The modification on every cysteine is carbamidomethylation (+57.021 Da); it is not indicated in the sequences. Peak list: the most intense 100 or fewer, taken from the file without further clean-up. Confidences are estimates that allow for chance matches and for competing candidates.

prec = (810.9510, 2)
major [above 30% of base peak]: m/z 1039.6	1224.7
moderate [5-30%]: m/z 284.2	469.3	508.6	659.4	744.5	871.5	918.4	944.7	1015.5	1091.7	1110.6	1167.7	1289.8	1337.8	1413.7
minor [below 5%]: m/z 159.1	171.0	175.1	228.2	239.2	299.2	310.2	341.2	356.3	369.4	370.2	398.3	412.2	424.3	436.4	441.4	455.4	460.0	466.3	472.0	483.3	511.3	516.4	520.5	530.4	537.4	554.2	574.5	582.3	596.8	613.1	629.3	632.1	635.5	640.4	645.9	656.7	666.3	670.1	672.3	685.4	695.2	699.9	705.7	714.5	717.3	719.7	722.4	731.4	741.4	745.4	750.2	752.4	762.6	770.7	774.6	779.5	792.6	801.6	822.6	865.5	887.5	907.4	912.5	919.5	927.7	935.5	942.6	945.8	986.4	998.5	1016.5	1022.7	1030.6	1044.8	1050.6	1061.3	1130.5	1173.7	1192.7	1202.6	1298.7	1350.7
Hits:
- VALLGGAPAPDELIER	99%
Mods: none | Bond coverage: 12 of 15 | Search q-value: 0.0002 | Order not fixed by the main ion series: V1-A2, L13-E15
Interpreted peaks:
175.1,y1
659.4,y5
774.6,y6
871.5,y7
942.6,y8
1039.6,y9
520.5,y9++
1110.6,y10
1167.7,y11
1224.7,y12
1337.8,y13
171.0,b2
284.2,b3
511.3,b6
582.3,b7
1091.7,b12
436.4,b5-H2O
944.7,b11-H2O
369.4,a4
483.3,a6
1289.8,a14
945.8,b11-H2O iso1

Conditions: Experimental condition: run type: fraction series; organism: Candidatus Nanohaloarchaeum antarcticus with Halorubrum lacusprofundi (enrichment co-culture); material: cells (whole cell protein extract); extract: SDS-PAGE gel slice, in-gel trypsin digest; fraction: gel slice 95-175 kDa. Digestion of the proteins employed trypsin. MS used: Orbitrap Fusion Lumos. Fragment m/z values are accurate only to about 0.5.